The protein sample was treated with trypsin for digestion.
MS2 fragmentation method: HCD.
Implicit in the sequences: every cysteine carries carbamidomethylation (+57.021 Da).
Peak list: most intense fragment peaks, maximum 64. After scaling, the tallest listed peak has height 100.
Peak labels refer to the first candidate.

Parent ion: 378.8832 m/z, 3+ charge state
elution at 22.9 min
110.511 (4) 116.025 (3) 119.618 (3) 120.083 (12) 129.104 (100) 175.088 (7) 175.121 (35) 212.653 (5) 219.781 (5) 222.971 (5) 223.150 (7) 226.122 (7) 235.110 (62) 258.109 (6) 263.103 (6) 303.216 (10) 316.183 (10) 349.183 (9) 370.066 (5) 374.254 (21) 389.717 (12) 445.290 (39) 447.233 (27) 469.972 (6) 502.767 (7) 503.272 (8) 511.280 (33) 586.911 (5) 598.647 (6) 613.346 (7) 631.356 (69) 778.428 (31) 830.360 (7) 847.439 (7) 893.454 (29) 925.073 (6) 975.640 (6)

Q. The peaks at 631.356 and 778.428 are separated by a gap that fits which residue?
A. A gap of 147.072 fits phenylalanine (F), residue mass 147.068.

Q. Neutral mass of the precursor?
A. Computed: 1133.628 Da. Method: (m/z − 1.00728) × 3.

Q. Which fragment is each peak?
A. [(120.08, "immonium F"), (175.12, "y1"), (223.15, "y4++"), (235.11, "int(DF-CO)"), (258.11, "int(GEA)"), (263.10, "int(DF)"), (303.22, "y2"), (316.18, "y6++"), (374.25, "y3"), (389.72, "y7++"), (445.29, "y4"), (447.23, "y8++"), (502.77, "y9-NH3++"), (503.27, "y9-NH3++ isotope"), (511.28, "y9++"), (613.35, "y6-H2O"), (631.36, "y6"), (778.43, "y7"), (893.45, "y8")]

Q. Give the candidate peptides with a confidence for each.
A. IKDFGEAAKR - 99%

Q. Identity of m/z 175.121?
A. m/z 175.121 is due to y1, that is, the last residue (R), charge 1+.

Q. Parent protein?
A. Serine/threonine-protein phosphatase 1 regulatory subunit 10 (PPP1R10, Q96QC0), residues 426 to 435.

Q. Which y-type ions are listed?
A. y1, y2, y3, y4, y6, y7, y8 and y9.

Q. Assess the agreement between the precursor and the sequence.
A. The error is +7.4 ppm relative to the theoretical m/z of 378.8804.